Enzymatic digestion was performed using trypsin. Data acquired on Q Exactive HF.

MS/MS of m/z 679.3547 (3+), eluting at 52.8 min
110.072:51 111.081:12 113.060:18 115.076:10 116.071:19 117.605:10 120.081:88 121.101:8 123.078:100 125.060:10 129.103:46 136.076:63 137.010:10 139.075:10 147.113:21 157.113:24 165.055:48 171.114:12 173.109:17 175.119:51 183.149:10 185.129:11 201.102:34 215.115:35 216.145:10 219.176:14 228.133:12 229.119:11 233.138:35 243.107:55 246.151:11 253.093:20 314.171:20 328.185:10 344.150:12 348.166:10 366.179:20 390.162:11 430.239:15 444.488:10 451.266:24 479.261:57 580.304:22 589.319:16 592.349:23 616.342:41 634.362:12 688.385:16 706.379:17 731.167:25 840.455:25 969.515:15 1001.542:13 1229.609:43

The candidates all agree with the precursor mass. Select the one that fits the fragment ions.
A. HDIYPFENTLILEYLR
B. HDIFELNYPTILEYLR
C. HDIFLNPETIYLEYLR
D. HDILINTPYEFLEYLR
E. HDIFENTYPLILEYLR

HDILINTPYEFLEYLR, choice D. The b and y ion matches total 5 for A, 5 for B, 5 for C, 11 for D and 5 for E.

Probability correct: 0.99
Peaks accounted for:
y1	175.119
y3	451.266
y4	580.304
y6	840.455
y7	969.515
y9	1229.609
b2	253.093
b3	366.179
b4	479.261
b5	592.349
b6	706.379
b3-H2O	348.166
b6-H2O	688.385
internal IN	228.133
internal DI	229.119
internal PYE	390.162
imm. H	110.072
imm. F	120.081
imm. Y	136.076